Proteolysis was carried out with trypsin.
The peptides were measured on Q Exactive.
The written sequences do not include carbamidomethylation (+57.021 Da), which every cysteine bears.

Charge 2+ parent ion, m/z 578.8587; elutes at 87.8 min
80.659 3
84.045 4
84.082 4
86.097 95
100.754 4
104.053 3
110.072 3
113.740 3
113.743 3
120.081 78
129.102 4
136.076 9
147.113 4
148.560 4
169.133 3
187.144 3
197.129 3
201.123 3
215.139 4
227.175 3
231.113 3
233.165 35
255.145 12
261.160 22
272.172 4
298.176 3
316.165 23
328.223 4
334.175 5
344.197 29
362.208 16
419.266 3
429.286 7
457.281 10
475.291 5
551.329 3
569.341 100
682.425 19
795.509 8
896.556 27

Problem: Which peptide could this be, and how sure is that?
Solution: IFTLIPSIPR
Confidence: 99%
Competing matches: n/a

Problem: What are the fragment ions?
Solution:
imm. L/I	86.097
imm. F	120.081
int. TL-CO	187.144
int. TL-H2O	197.129
int. SI	201.123
int. TL	215.139
int. LI	227.175
a2+	233.165
y2-NH3+	255.145
b2+	261.160
y2+	272.172
int. IPS	298.176
int. TLI	328.223
b3-H2O+	344.197
b3+	362.208
b4-H2O+	457.281
b4+	475.291
y5-H2O+	551.329
y5+	569.341
y6+	682.425
y7+	795.509
y8+	896.556

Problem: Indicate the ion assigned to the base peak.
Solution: You are looking at y5+ at m/z 569.341, which corresponds to the last 5 residues (PSIPR), charge 1+.

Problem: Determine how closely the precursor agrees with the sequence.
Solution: m/z (calc) = 578.8581; error = +1.1 ppm.